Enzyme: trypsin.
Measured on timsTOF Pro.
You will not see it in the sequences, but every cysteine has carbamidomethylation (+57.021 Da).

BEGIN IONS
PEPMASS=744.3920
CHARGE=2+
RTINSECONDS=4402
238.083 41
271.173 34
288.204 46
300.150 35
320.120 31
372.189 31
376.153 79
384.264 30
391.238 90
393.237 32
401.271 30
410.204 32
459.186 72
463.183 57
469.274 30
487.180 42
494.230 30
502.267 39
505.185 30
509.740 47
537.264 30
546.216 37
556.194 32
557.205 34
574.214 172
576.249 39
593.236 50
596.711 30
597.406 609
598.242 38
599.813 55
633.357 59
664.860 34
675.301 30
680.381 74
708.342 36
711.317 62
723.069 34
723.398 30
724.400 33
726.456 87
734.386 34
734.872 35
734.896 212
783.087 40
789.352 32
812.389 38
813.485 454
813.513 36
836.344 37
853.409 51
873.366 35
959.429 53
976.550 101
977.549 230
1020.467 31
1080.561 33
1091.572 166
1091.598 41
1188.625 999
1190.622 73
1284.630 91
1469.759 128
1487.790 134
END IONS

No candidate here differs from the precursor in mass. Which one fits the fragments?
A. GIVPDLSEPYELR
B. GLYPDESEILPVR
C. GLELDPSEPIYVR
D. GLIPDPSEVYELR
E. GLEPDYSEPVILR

(E)
How many b and y ions match? 1 for A, 4 for B, 2 for C, 1 for D and 9 for E.

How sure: high, 99%
Ions assigned:
m/z 1188.625: y10
m/z 597.406: y5
m/z 813.485: y7
m/z 1091.572: y9
m/z 976.550: y8
m/z 726.456: y6
m/z 376.153: int(PDY)
m/z 463.183: int(PDYS)
m/z 288.204: y2
m/z 873.366: b8-18
m/z 300.150: b3
m/z 271.173: y2-17
m/z 494.230: b5-18
m/z 384.264: y3-17
m/z 675.301: b6